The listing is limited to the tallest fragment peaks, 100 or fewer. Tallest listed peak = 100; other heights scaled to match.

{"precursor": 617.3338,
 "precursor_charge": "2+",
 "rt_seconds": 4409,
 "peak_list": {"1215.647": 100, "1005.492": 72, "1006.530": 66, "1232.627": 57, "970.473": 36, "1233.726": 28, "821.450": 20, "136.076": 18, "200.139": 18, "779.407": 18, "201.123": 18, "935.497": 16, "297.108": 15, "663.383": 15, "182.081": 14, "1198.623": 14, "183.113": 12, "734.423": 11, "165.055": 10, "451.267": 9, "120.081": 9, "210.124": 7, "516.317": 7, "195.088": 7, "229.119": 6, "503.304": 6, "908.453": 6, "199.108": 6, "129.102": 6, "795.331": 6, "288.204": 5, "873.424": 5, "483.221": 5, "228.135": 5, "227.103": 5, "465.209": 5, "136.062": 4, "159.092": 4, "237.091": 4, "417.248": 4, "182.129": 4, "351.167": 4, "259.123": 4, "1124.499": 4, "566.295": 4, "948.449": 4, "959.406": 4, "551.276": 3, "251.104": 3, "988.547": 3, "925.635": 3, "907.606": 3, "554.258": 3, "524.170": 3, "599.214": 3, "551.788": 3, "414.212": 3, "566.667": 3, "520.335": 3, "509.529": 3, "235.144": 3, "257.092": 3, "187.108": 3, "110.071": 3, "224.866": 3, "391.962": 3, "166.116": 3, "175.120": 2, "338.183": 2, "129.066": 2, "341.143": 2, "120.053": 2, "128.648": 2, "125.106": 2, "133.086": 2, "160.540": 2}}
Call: QVANSAFVERL
Confidence: 99%
Runners-up: n/a
Calculated mass: 1232.6513 Da
Precursor mass error: +1.4 ppm
Taxon: Homo sapiens
Neutral mass: 1232.653 Da
Order not fixed by the main ion series: Q1-V2
Assignments:
imm(F): 120.081
a2: 200.139
b2-H2O: 210.124
b2: 228.135
y2: 288.204
y3: 417.248
b5-NH3: 483.221
y4: 516.317
b10 2+: 551.788
b6-NH3: 554.258
y5: 663.383
y6: 734.423
y7: 821.450
y8: 935.497
y9: 1006.530

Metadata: Derived from Homo sapiens. HLA class I immunopeptidomics of primary colorectal tumours was combined with matched RNA-seq. The aim was to find tumour-associated and aberrantly expressed tumour-specific antigens, and to test whether microsatellite-stable tumours are antigen poor compared with microsatellite-unstable ones. Each tumour gave one immunoprecipitation, injected twice. Recorded for this sample: material: primary tumor tissue (colon); clinical group: colorectal adenocarcinoma; extract: HLA class I peptides (W6/32 immunoprecipitation). There was no protease digestion in this experiment. The instrument was Orbitrap Ascend.